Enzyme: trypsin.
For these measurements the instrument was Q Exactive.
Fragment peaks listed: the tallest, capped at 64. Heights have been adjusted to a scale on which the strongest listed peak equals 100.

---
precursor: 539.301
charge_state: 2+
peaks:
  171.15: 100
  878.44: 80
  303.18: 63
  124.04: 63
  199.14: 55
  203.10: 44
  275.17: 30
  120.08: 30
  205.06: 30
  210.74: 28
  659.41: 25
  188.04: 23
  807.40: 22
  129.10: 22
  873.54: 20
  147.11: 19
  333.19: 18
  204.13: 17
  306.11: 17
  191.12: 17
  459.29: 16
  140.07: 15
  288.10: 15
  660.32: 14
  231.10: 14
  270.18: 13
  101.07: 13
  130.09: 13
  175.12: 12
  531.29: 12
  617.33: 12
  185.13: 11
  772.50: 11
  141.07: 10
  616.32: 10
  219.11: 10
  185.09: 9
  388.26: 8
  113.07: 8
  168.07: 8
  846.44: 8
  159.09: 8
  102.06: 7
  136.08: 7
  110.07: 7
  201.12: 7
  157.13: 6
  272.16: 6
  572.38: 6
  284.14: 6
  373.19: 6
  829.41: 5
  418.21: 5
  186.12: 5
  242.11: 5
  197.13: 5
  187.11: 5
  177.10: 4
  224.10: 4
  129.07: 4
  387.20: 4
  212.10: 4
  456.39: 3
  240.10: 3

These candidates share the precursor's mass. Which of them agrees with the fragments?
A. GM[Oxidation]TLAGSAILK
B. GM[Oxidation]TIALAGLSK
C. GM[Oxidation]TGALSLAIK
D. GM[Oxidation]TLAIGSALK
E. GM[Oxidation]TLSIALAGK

E.

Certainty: secure, 99%
What each peak is: {"129.10": "y1-H2O", "130.09": "y1-NH3", "141.07": "b2-CH4SO", "147.11": "y1", "186.12": "y2-H2O", "187.11": "y2-NH3", "204.13": "y2", "205.06": "b2", "242.11": "b3-CH4SO", "272.16": "internal SIA", "275.17": "y3", "288.10": "b3-H2O", "306.11": "b3", "388.26": "y4", "459.29": "y5", "572.38": "y6", "659.41": "y7", "772.50": "y8", "873.54": "y9"}